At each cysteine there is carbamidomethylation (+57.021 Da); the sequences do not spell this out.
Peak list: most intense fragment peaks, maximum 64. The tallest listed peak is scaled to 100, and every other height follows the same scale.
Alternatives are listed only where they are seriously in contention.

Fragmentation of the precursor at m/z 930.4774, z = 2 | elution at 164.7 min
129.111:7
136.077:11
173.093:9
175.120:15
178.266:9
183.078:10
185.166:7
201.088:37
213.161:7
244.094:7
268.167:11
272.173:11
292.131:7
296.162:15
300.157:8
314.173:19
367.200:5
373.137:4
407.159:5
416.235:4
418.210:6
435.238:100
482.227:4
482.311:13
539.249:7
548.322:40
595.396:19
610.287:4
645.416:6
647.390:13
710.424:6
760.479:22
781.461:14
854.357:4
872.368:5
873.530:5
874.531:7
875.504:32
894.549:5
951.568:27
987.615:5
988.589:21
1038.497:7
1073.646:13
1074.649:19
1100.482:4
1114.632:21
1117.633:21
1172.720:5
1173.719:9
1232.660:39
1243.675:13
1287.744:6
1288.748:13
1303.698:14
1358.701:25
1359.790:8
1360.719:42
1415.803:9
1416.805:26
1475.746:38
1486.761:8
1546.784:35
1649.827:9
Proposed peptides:
1. EAIADGADEIDLVIPYR [0.99]
Modifications: none
Elemental formula: C82H130N20O29
Precursor error: +4.8 ppm
Bond coverage: 14 of 16
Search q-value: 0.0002
Measured neutral mass: 1858.940 Da
Residues the ladder does not order: E1-A2, P15-Y16
Assigned peaks:
435.238: y3
1360.719: y12
548.322: y4
1232.660: y10
1475.746: y13
201.088: b2
1546.784: y14
875.504: y7
760.479: y6
988.589: y8
1117.633: y9
314.173: b3
296.162: b3-H2O
175.120: y1
1303.698: y11
647.390: y5
136.077: imm Y
183.078: b2-H2O
173.093: a2
300.157: int. IAD
213.161: int. LV
244.094: int. ADG
185.166: int. LV-CO
539.249: b6-H2O
418.210: y3-NH3
872.368: b9
367.200: b4-H2O
373.137: int. GADE
1100.482: b11
482.227: b5-H2O
610.287: b7-H2O
854.357: b9-H2O

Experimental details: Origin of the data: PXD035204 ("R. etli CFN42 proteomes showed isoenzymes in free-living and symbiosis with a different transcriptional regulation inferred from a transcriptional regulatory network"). Sample: Rhizobium etli CFN 42. Cells lysed in urea/CHAPS, reduced, alkylated with IAA, ethanol-precipitated, lysines chemically acetylated, trypsin-digested, SDC removed; nano-LC-MS/MS on Orbitrap, MaxQuant label-free identification. Sample conditions: strain: CFN42; material: bacteroids from root nodules; setting: symbiosis with Phaseolus vulgaris; time: 18 days post-inoculation. Digestion: trypsin. Acquired on LTQ with HCD.